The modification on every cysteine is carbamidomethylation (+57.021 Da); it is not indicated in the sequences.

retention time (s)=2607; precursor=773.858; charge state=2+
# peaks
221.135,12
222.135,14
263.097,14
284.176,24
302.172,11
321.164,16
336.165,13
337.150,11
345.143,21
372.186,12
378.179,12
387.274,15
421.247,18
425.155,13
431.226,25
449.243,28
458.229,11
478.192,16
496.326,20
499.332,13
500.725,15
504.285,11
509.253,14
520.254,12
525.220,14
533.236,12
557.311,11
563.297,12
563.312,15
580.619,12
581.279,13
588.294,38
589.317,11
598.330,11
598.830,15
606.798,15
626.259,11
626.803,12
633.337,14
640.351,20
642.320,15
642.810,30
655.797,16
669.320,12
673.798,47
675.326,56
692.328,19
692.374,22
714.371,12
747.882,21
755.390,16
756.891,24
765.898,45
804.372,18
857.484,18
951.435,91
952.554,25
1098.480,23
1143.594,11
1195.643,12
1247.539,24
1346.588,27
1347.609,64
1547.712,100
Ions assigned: 588.294 is y5 | 675.326 is y6 | 804.372 is y7 | 951.435 is y8 | 1098.480 is y9 | 1346.588 is y11 | 673.798 is y11^2+ | 302.172 is b3 | 449.243 is b4 | 372.186 is y3-H2O | 431.226 is b4-H2O
Sequence: TVTFM(+15.99)FESPTQDK (99%)
Bond coverage: 7 of 12
Cleavage: one end was not made by the enzyme
Residues whose order the peaks leave open: T1-V2, P9-K13

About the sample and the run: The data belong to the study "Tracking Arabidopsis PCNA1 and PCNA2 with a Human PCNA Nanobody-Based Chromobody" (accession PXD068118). Source species: Arabidopsis thaliana. Recorded for this sample: material: flower buds; genotype: pPCNA1-PCNA1-TagRFP expressing; treatment: pull-down with RFP-Trap; extract: formaldehyde cross-linked RFP-Trap immunoprecipitate. The peptides result from digestion with trypsin. Acquisition instrument: timsTOF Pro 2.